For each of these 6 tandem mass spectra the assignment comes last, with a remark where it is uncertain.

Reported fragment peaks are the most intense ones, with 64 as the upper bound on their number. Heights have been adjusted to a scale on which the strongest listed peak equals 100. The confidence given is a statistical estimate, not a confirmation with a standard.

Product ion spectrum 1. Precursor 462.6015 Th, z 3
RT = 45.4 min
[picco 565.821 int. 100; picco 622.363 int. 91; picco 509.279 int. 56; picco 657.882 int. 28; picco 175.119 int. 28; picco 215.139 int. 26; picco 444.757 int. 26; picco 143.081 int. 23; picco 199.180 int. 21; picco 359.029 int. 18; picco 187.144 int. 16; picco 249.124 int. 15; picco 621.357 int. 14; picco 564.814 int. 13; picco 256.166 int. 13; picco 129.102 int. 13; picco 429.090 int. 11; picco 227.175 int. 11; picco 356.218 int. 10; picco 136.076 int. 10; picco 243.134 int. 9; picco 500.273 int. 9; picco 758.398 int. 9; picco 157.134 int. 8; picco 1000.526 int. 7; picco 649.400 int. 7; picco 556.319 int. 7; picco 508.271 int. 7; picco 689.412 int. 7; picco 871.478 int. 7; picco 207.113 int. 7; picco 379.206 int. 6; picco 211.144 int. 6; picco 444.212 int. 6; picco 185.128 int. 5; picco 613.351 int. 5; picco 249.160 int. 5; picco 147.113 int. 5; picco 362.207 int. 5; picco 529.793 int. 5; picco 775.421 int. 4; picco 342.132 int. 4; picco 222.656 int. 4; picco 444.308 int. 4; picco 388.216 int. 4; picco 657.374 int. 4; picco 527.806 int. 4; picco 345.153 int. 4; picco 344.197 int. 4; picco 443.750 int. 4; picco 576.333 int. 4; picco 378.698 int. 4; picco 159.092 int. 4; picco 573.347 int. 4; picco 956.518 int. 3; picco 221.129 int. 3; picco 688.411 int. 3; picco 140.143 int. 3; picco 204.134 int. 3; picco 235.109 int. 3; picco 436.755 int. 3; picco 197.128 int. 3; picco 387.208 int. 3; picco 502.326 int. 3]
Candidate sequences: {"AAILEKM(+15.99)PLVER": "firm, 99%"}
Bonds covered: 6 of 11
Order not fixed by the main ion series: K6-E11
Assignments:
ion	m/z
b2	143.081
int. AI-28	157.134
y1	175.119
int. AI	185.128
int. IL-28	199.180
int. PL	211.144
int. LE-28	215.139
int. IL	227.175
int. LE	243.134
b3	256.166
int. ILE	356.218
y7(2+)	444.757
y8-18(2+)	500.273
y8(2+)	509.279
y9(2+)	565.821
y10-18(2+)	613.351
y10(2+)	622.363
y11(2+)	657.882
y7-17	871.478
y8-17	1000.526

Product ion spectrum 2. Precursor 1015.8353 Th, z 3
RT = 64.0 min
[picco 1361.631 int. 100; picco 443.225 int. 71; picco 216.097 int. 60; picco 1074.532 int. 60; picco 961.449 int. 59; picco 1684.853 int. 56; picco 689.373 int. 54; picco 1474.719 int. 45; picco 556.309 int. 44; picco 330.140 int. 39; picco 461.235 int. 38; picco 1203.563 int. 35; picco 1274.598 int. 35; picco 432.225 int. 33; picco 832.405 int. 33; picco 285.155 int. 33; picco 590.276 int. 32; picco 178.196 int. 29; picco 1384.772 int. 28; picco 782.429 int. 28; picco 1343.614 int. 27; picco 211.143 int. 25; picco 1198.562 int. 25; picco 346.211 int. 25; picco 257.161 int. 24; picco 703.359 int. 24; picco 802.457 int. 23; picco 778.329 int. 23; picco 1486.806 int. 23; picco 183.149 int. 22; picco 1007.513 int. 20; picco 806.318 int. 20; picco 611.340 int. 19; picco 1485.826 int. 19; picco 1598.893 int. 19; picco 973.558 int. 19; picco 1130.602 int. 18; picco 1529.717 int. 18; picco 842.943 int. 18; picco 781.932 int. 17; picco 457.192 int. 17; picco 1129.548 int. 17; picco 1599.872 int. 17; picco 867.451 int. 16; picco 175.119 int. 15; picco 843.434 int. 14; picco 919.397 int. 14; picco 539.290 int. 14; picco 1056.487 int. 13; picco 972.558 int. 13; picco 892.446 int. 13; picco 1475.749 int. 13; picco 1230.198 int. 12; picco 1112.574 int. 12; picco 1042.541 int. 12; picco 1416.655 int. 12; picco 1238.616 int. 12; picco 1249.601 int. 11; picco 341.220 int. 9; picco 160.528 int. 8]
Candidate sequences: {"NTNILPTEEEGYPLLSAEIEEIEDAQK": "firm, 99%"}
Bonds covered: 17 of 26
Order not fixed by the main ion series: N1-T2, P6-G11, P13-L14, A25-K27
Assignments:
ion	m/z
int. LP-28	183.149
int. LP	211.143
b2	216.097
y2-18	257.161
b3	330.140
int. NIL	341.220
y3	346.211
b4	443.225
int. PTEE	457.192
y4	461.235
b5-17	539.290
b5	556.309
y5	590.276
int. PLLSAE	611.340
y6	703.359
y7	832.405
y15(2+)	842.943
y8	961.449
y9	1074.532
b11	1198.562
y10	1203.563
y11	1274.598
b12-18	1343.614
b12	1361.631
y13	1474.719
b15	1684.853

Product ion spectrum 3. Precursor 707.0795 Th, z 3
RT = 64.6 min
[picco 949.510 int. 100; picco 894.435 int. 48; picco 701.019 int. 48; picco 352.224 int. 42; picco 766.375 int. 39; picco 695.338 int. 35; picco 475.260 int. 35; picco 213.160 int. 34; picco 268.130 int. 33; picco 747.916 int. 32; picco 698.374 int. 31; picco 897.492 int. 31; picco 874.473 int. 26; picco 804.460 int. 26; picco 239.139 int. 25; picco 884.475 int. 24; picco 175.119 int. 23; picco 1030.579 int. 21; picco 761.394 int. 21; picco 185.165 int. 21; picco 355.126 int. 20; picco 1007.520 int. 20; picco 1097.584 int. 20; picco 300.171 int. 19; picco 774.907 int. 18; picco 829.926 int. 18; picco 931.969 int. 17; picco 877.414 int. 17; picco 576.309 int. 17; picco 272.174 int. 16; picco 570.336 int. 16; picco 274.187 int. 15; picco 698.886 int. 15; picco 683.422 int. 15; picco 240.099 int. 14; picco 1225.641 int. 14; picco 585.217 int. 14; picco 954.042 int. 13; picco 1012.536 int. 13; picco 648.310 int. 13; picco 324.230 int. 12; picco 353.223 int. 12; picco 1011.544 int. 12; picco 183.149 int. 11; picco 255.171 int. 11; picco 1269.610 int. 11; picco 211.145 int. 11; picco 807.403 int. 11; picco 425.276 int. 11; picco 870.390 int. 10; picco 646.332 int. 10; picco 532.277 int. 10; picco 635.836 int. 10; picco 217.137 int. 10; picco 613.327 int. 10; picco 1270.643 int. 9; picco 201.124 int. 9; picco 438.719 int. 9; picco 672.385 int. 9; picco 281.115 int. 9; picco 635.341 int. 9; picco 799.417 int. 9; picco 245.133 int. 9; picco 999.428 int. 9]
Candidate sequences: {"VLLWLVGLQNVFSHQLPR": "firm, 99%"}
Bonds covered: 10 of 17
Order not fixed by the main ion series: V1-L2, G7-L8, N10-V11, F12-L16
Assignments:
ion	m/z
y1	175.119
a2	185.165
b2	213.160
y2	272.174
y10(2+)	613.327
y12(2+)	698.374
y13(2+)	747.916
y14(2+)	804.460
y7	884.475
y15(2+)	897.492
y16(2+)	954.042
y9	1097.584
y10	1225.641

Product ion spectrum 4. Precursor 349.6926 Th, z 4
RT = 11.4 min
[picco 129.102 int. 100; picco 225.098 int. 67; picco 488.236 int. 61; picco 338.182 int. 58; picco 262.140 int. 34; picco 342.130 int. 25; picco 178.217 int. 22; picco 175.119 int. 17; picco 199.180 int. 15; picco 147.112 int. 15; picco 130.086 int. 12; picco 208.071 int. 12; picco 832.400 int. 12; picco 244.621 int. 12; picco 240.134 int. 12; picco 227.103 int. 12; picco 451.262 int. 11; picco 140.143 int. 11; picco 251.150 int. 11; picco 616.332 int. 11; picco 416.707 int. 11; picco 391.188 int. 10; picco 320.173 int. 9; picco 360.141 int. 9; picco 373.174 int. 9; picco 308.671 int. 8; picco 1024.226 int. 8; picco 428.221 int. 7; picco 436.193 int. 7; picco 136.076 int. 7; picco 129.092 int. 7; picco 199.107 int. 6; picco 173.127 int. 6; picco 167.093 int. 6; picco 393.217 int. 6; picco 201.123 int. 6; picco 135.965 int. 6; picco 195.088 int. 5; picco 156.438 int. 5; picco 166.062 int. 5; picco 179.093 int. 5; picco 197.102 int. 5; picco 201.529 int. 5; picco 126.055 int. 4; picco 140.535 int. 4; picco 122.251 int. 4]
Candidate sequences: {"LSHLLSEKPEDK": "firm, 99%"}
Bonds covered: 10 of 11
Order not fixed by the main ion series: S6-E7
Assignments:
ion	m/z
y1-18	129.102
y1-17	130.086
y1	147.112
a2	173.127
int. SH-28	197.102
int. PE-28	199.107
b2	201.123
int. SH	225.098
int. PE	227.103
y4(2+)	244.621
int. HL	251.150
y2	262.140
y5(2+)	308.671
b3-18	320.173
b3	338.182
int. PED	342.130
y3-18	373.174
y3	391.188
y7(2+)	416.707
y11(3+)	428.221
b4	451.262
y4	488.236
y5	616.332
y7	832.400

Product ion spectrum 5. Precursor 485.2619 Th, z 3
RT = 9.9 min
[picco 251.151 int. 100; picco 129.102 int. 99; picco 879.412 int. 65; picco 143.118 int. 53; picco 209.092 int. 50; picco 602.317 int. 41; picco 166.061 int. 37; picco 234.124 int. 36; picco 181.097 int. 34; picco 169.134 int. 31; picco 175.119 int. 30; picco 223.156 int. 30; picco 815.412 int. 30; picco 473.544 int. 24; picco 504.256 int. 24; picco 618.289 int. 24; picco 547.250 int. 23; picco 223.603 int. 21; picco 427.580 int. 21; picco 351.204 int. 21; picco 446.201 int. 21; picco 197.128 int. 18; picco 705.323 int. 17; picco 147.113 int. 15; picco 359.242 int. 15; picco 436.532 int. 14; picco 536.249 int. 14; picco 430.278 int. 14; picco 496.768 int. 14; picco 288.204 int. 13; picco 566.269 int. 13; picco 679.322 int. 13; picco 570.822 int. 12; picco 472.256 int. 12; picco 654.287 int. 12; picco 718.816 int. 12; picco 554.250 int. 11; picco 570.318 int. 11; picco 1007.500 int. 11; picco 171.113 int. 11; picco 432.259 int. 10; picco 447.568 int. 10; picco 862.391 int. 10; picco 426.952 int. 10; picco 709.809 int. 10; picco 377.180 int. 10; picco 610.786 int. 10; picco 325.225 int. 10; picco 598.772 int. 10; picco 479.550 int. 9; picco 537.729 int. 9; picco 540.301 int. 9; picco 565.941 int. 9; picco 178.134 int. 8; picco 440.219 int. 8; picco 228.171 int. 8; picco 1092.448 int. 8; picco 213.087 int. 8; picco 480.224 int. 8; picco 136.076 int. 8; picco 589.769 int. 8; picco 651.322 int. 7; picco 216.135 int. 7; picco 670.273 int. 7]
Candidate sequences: {"LHPVKPMNAM(+15.99)ATK": "fair, 80%", "LHPVKPM(+15.99)NAMATK": "speculative, 5%"}
The site of the modification is ambiguous.
Assignments, assuming the first:
ion	m/z
y1-18	129.102
y1	147.113
a2	223.156
b2	251.151
int. PVK	325.225
y12(3+)	447.568
y9-64(2+)	472.256
y9(2+)	504.256
y11-64(2+)	570.318
y11-64(2+) isotope	570.822
y11(2+)	602.317
y6	651.322
y8-64	815.412
y8-17	862.391
y8	879.412
y9	1007.500

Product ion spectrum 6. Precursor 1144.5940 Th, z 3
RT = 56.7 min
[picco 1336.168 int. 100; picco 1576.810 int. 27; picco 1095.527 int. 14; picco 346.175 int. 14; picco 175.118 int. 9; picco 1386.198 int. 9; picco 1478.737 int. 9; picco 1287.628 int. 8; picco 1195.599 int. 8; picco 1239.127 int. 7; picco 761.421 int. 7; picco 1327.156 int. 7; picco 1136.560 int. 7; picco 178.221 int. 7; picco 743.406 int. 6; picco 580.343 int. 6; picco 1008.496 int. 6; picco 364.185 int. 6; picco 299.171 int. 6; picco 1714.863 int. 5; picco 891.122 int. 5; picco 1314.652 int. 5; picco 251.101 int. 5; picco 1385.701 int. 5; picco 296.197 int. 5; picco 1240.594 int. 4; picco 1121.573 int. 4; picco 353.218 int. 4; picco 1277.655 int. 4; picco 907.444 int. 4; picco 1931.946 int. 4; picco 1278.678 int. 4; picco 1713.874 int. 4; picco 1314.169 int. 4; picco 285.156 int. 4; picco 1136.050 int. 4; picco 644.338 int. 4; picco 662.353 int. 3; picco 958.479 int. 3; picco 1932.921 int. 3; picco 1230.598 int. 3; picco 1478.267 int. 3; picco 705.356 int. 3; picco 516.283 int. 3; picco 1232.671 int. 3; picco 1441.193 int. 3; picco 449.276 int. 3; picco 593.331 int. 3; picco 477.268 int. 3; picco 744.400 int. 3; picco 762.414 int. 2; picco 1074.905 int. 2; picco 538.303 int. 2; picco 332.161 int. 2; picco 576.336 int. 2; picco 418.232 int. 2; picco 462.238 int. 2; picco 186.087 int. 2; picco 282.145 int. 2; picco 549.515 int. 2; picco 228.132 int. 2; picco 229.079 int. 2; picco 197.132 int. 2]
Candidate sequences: {"YSIIGQVPPSPTLFSMHPTTGVITTTSSQLDR": "firm, 99%"}
Bonds covered: 17 of 31
Order not fixed by the main ion series: Y1-S2, G5-Q6, P11-F14, S15-M16, P18-T20, G21-V22, S27-D31
Assignments:
ion	m/z
y1	175.118
int. GQ	186.087
int. QV	228.132
b2	251.101
int. PPS	282.145
int. GQV	285.156
int. IGQ	299.171
b3-18	346.175
b3	364.185
a4	449.276
b4	477.268
b5-18	516.283
b6-18	644.338
b6	662.353
y6	705.356
b7-18	743.406
b7-17	744.400
b7	761.421
y8	907.444
y9	1008.496
y10	1121.573
y22(2+)	1195.599
y23-17(2+)	1230.598
y23(2+)	1239.127
y12	1277.655
y24(2+)	1287.628
y25-18(2+)	1327.156
y25(2+)	1336.168
y26(2+)	1385.701
y26(2+) isotope	1386.198
y15	1576.810
y16	1713.874
y16 isotope	1714.863
y18	1931.946

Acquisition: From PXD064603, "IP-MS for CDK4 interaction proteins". The sample is from Homo sapiens. Flag immunoprecipitation-mass spectrometry was used to find proteins that interact with CDK4, seeking deubiquitinases that control CDK4 stability. HEK-293T cells were transfected with Flag-tagged CDK4 or an empty Flag vector and the anti-Flag pull-downs were compared. Sample details: strain: HEK-293T; material: cells; genotype: Flag-CDK4 overexpression; treatment: anti-Flag immunoprecipitation; time: 48 h after transfection; extract: Flag M2-agarose pull-down, SDS-PAGE. Protease used: trypsin. Instrument = Orbitrap Fusion Lumos; fragmentation = HCD.